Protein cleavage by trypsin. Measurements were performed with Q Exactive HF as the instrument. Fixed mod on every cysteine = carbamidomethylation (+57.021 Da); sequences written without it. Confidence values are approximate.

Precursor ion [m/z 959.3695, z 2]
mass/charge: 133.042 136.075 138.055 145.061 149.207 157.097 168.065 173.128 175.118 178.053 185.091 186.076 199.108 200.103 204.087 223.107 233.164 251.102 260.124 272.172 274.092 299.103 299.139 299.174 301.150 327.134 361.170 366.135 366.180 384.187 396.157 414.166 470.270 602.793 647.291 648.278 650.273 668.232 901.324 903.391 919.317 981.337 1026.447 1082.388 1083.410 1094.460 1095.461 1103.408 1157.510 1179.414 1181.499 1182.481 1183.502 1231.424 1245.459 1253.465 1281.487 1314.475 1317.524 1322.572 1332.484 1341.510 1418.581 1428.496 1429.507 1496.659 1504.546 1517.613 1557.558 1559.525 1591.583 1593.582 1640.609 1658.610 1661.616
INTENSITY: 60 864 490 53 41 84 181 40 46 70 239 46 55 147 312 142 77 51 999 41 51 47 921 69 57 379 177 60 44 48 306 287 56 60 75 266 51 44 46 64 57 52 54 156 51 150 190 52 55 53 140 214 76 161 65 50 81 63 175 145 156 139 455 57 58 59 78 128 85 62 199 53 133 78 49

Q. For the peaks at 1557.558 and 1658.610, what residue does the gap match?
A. The residue matching the gap of 101.052 is threonine (T), residue mass 101.048.

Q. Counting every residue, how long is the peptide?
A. It contains 15 residues.

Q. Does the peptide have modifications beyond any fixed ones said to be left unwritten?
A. Nope.

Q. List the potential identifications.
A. YYSYYCDEHFETPSG
Reliability: secure, 99%

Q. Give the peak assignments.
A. 133.042 -> C(cam) immonium; 136.075 -> Y immonium; 145.061 -> y2-H2O+; 157.097 -> internal PS-CO; 185.091 -> internal PS; 199.108 -> internal TP; 223.107 -> internal YS-CO; 251.102 -> internal YS; 260.124 -> y3+; 299.139 -> a2+; 327.134 -> b2+; 361.170 -> y4+; 396.157 -> b3-H2O+; 414.166 -> b3+; 903.391 -> y8+; 1341.510 -> y11+; 1428.496 -> b10+; 1429.507 -> b10+ 13C; 1504.546 -> y12+; 1557.558 -> b11+; 1591.583 -> y13+; 1640.609 -> b12-H2O+; 1658.610 -> b12+